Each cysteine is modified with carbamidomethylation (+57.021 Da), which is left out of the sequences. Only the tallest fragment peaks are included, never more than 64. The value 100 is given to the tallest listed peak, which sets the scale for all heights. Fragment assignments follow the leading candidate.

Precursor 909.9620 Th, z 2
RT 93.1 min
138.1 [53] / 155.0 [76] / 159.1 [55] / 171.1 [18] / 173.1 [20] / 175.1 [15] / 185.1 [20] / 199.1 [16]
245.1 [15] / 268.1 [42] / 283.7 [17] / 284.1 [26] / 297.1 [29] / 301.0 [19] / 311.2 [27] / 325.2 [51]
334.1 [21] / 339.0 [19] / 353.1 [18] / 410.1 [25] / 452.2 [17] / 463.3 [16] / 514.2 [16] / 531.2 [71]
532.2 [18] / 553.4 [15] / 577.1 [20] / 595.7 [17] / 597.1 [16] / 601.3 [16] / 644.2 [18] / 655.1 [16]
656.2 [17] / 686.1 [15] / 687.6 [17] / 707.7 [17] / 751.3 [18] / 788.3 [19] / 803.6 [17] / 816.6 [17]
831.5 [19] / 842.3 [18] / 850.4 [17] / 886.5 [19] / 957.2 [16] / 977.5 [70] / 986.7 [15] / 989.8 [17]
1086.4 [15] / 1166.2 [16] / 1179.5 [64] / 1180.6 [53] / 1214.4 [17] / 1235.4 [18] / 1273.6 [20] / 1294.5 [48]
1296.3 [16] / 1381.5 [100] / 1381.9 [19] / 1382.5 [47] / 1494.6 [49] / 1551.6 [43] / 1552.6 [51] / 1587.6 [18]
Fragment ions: 155.0 is b2, 159.1 is imm. W, 175.1 is y1, 268.1 is b3, 297.1 is a4, 325.2 is b4, 410.1 is a5, 514.2 is y4-NH3, 531.2 is y4, 532.2 is y4 isotope, 644.2 is y5, 842.3 is b9, 977.5 is y7, 1179.5 is y9, 1180.6 is y9 isotope, 1294.5 is y10, 1381.5 is y11, 1494.6 is y12, 1551.6 is y13, 1552.6 is y13 isotope
Possible peptides:
* PGIGISDSDFWIGLWR 99%
Elemental formula: C86H123N21O23
Theoretical neutral mass: 1817.9101 Da
Precursor mass error: -0.3 ppm

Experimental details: The digesting enzyme was trypsin. Precursor fragmentation: HCD. Low-resolution MS/MS; allow 0.5 m/z on fragment masses.